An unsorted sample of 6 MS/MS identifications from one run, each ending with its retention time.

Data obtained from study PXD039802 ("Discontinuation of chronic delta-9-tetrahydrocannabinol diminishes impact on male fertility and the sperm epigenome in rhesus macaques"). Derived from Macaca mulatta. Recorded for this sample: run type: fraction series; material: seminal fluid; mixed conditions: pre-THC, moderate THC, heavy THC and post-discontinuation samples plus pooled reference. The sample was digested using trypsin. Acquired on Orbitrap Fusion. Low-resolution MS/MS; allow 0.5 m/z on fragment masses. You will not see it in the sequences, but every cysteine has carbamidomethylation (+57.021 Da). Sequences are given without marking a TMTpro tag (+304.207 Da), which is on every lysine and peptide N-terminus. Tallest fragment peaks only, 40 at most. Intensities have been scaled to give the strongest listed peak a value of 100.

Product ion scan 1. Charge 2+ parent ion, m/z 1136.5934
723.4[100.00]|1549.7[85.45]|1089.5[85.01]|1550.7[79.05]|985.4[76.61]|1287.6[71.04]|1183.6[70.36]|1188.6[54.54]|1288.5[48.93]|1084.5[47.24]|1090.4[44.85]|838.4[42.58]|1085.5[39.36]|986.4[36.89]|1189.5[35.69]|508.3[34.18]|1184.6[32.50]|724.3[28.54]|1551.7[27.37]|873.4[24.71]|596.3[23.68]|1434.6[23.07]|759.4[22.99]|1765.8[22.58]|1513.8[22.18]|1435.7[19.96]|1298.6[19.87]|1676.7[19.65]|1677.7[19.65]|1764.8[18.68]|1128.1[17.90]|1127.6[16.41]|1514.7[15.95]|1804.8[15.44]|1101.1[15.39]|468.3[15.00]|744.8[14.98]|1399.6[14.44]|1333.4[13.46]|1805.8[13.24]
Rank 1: YQYNTDVVFDSQGK 99%
Annotation: b1+ (468.3) | y2+ (508.3) | b2+ (596.3) | y4+ (723.4) | y4+ isotope (724.3) | b3+ (759.4) | y5+ (838.4) | b4+ (873.4) | y6+ (985.4) | y6+ isotope (986.4) | y7+ (1084.5) | y7+ isotope (1085.5) | b6+ (1089.5) | b6+ isotope (1090.4) | precursor-H2O++ (1127.6) | y8+ (1183.6) | y8+ isotope (1184.6) | b7+ (1188.6) | b7+ isotope (1189.5) | b8+ (1287.6) | b8+ isotope (1288.5) | y9+ (1298.6) | y10+ (1399.6) | b9+ (1434.6) | b9+ isotope (1435.7) | y11+ (1513.8) | y11+ isotope (1514.7) | b10+ (1549.7) | b10+ isotope (1550.7) | y12+ (1676.7) | y12+ isotope (1677.7) | b12+ (1764.8) | b12+ isotope (1765.8) | y13+ (1804.8) | y13+ isotope (1805.8)
tR = 77.1 min

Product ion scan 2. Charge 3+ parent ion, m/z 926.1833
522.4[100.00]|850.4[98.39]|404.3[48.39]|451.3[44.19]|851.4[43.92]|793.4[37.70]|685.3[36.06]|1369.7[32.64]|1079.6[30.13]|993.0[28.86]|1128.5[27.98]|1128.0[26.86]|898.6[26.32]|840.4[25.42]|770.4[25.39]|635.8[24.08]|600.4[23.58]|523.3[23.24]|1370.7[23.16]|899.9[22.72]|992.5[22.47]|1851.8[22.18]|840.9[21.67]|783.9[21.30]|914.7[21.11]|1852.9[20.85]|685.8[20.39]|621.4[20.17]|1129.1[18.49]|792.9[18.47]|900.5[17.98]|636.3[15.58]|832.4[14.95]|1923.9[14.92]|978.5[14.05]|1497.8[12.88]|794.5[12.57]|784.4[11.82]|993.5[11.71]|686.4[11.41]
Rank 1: VPVAVQGEDAVQSLTQGDGVAK 99%
Annotation: b1+ (404.3) | y1+ (451.3) | y2+ (522.4) | y2+ isotope (523.3) | b3+ (600.4) | y3+ (621.4) | b10++ (635.8) | b11++ (685.3) | b5+ (770.4) | b13-H2O++ (783.9) | b13++ (792.9) | y5+ (793.4) | y5+ isotope (794.5) | y6-H2O+ (832.4) | b14-H2O++ (840.4) | y6+ (850.4) | y6+ isotope (851.4) | b6+ (898.6) | b15++ (899.9) | y7+ (978.5) | b17++ (993.0) | y8+ (1079.6) | b20++ (1128.5) | b11+ (1369.7) | b11+ isotope (1370.7) | b12+ (1497.8)
tR = 92.2 min

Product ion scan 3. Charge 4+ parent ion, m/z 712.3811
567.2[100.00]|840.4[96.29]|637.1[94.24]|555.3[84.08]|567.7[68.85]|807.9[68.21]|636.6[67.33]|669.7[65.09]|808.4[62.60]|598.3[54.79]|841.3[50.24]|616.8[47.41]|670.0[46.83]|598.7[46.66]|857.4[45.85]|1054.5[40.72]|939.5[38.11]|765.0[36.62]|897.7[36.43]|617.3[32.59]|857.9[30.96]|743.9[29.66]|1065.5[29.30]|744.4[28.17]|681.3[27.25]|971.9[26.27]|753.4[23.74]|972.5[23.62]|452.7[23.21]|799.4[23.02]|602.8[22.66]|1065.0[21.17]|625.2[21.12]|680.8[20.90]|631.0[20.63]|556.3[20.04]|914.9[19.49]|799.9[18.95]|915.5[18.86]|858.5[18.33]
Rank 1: LHYGENDVQKDVSQSSIYR 99%
Annotation: b5++ (452.7) | b2+ (555.3) | b2+ isotope (556.3) | b7++ (567.2) | b10+++ (598.7) | b8++ (616.8) | y5+ (625.2) | b12+++ (670.0) | b9++ (681.3) | y10++ (743.9) | y6+ (753.4) | y17+++ (765.0) | y11++ (807.9) | y7+ (840.4) | y7+ isotope (841.3) | y12++ (857.4) | y13++ (914.9) | y8+ (939.5) | y14++ (971.9) | y9+ (1054.5) | y16++ (1065.5)
tR = 60.3 min

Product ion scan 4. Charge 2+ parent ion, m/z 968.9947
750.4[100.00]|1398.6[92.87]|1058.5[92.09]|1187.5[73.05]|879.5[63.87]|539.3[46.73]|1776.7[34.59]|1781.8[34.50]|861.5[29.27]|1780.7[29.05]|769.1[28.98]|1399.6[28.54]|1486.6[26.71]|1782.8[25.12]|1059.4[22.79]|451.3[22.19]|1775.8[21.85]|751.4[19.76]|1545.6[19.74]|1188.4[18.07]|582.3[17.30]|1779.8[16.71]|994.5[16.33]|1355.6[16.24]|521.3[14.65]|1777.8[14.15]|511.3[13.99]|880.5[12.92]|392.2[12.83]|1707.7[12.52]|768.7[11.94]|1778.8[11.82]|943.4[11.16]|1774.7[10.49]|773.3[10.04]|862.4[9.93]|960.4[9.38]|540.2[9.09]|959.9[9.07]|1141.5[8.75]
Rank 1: SFPCFDEPAMK 99%
Annotation: b1+ (392.2) | y1+ (451.3) | a2+ (511.3) | b2-H2O+ (521.3) | b2+ (539.3) | b2+ isotope (540.2) | y2+ (582.3) | y4+ (750.4) | y4+ isotope (751.4) | y10++ (773.3) | y5-H2O+ (861.5) | y5+ (879.5) | y5+ isotope (880.5) | b5+ (943.4) | precursor-H2O++ (959.9) | y6+ (994.5) | b6+ (1058.5) | b6+ isotope (1059.4) | y7+ (1141.5) | b7+ (1187.5) | b7+ isotope (1188.4) | b9+ (1355.6) | y9+ (1398.6) | y9+ isotope (1399.6) | b10+ (1486.6) | y10+ (1545.6)
tR = 83.5 min

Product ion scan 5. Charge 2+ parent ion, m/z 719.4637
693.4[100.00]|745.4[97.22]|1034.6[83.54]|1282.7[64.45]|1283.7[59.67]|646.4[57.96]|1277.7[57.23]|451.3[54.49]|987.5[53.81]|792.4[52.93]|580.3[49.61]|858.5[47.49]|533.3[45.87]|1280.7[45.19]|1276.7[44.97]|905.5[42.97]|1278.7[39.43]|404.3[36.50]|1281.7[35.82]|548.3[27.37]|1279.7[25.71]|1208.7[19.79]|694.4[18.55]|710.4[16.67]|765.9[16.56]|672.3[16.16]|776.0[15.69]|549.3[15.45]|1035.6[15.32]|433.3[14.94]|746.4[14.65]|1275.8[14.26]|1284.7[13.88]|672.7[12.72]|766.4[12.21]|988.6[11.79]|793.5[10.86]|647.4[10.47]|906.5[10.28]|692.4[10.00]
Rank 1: VELVLEK 99%
Annotation: b1+ (404.3) | y1-H2O+ (433.3) | y1+ (451.3) | b2+ (533.3) | y2+ (580.3) | b3+ (646.4) | b3+ isotope (647.4) | y3+ (693.4) | y3+ isotope (694.4) | precursor-H2O++ (710.4) | b4+ (745.4) | b4+ isotope (746.4) | y4+ (792.4) | y4+ isotope (793.5) | b5+ (858.5) | y5+ (905.5) | y5+ isotope (906.5) | b6+ (987.5) | b6+ isotope (988.6) | y6+ (1034.6) | y6+ isotope (1035.6)
tR = 82.0 min

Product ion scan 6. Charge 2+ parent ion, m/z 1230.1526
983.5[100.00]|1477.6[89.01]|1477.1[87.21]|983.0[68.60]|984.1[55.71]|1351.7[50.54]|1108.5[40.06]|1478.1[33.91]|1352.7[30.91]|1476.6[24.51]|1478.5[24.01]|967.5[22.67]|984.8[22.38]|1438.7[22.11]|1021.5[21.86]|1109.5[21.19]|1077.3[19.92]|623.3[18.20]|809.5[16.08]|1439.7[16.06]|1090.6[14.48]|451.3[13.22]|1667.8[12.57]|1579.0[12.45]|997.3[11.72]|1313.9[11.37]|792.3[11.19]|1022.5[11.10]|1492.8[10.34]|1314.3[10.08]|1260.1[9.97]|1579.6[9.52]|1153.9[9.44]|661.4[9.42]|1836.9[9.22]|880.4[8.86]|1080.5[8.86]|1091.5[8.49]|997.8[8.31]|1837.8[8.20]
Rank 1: DIQMTQSPSSLSASVGDK 99%
Annotation: y1+ (451.3) | y3+ (623.3) | b3+ (661.4) | b4+ (792.3) | y5+ (809.5) | y6+ (880.4) | y7+ (967.5) | b6+ (1021.5) | b6+ isotope (1022.5) | y8+ or a7+ (1080.5) | b7-H2O+ (1090.6) | b7+ (1108.5) | b7+ isotope (1109.5) | y11+ (1351.7) | y11+ isotope (1352.7) | y12+ (1438.7) | y12+ isotope (1439.7) | b11+ (1492.8) | b12+ (1579.6) | y14+ (1667.8) | b15+ (1836.9) | b15+ isotope (1837.8)
tR = 73.1 min